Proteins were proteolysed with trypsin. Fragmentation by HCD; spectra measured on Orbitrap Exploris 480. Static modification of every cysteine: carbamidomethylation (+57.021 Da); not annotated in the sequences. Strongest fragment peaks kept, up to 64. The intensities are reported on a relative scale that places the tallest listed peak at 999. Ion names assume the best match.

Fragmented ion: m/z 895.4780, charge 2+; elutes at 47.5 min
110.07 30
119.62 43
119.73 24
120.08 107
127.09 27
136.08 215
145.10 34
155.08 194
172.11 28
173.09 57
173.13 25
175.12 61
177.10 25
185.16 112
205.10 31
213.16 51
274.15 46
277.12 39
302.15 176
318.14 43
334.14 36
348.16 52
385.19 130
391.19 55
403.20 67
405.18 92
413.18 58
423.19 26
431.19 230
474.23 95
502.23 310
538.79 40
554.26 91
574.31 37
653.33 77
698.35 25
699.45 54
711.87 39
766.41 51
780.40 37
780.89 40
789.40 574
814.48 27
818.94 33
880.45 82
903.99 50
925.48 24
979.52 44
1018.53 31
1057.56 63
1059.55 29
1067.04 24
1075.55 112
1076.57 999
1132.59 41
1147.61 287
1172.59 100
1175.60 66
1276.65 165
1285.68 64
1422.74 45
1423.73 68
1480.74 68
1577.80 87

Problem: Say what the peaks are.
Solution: imm. F at 120.08; int PG-CO at 127.09; imm. Y at 136.08; int PG at 155.08; y1 at 175.12; int GF-CO at 177.10; a2 at 185.16; int GF at 205.10; b2 at 213.16; int FE at 277.12; int PGF at 302.15; int GFE at 334.14; int FEA at 348.16; y3 at 391.19; int GFEA at 405.18; int PGFE at 431.19; int PGFEA at 502.23; y9++ at 538.79; y4 at 554.26; y10++ at 574.31; y5 at 653.33; y6 at 766.41; y14-H2O++ at 780.40; y14-NH3++ at 780.89; y14++ at 789.40; y7 at 880.45; y8 at 979.52; y9-NH3 at 1059.55; y9 at 1076.57; y10 at 1147.61; y11 at 1276.65; y12 at 1423.73; y13 at 1480.74; y14 at 1577.80

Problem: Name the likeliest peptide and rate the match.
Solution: LVPGFEAPVNLVYSQ[+0.9840]R (0.98)

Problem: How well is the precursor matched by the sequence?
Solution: The theoretical value, m/z 895.4778, yields a relative error of +0.2 ppm.

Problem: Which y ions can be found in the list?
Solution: y1, y3, y4, y5, y6, y7, y8, y9, y10, y11, y12, y13 and y14.